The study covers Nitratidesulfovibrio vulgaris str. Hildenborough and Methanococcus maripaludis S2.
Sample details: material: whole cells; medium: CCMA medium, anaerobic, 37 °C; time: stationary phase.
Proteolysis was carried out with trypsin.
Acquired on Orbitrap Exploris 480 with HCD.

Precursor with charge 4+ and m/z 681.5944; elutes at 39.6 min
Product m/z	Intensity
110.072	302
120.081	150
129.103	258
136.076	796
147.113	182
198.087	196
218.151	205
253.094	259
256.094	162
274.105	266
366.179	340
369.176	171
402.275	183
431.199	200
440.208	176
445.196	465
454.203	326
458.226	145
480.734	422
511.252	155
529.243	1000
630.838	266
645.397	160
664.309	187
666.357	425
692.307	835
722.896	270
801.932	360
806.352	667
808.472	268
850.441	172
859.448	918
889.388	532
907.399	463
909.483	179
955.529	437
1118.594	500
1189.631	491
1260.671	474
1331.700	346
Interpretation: HDIYYNTVDGTLAAAYFYKDLAAK
Estimated confidence: almost certain
Not ruled out: -
Error: +7.6 ppm
Intensity explained: 87%
Bond coverage: 18 of 23
From protein: Adenylate kinase (adk, Q72AR0)
Order taken from the database: H1-D2, G10-T11, F17-Y18, K19-D20, L21-A22
Annotation: 110.072 = Imm-H | 120.081 = Imm-F | 129.103 = y1-H2O | 136.076 = Imm-Y | 147.113 = y1 | 218.151 = y2 | 253.094 = b2 | 256.094 = internal-DGT-H2O | 274.105 = internal-DGT | 366.179 = b3 | 402.275 = y4 | 445.196 = b7-H2O++ | 454.203 = b7++ | 529.243 = b4 | 630.838 = y11++ | 645.397 = y6 | 664.309 = a5 | 666.357 = y12++ | 692.307 = b5 | 722.896 = y13++ | 801.932 = y15++ | 806.352 = b6 | 850.441 = y16-H2O++ | 859.448 = y16++ | 889.388 = b7-H2O | 907.399 = b7 | 955.529 = y8 | 1118.594 = y9 | 1189.631 = y10 | 1260.671 = y11 | 1331.700 = y12